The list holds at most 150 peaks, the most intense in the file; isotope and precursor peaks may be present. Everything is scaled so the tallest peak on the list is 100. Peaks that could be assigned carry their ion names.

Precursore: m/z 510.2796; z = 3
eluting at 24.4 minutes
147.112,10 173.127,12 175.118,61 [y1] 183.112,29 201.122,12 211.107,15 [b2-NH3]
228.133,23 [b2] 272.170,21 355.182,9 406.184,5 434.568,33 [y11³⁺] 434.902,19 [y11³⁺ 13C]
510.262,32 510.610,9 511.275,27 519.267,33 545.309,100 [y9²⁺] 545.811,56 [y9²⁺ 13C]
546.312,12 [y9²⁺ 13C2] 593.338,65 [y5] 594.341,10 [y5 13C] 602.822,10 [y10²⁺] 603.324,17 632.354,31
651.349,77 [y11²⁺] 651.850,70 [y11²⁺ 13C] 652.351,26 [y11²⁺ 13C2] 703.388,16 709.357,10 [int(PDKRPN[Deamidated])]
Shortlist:
1. LNPDKRPN[Deamidated]SFLAR	probable, 85%
Modified residues: deamidation on N8 | Precursor mass error: +0.8 ppm | Bond coverage: 5 of 12

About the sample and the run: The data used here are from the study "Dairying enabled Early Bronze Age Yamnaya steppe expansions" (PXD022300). Experimental condition: organism: Homo sapiens; material: dental calculus (ancient). Digestion was done with trypsin. Acquired on Q Exactive HF.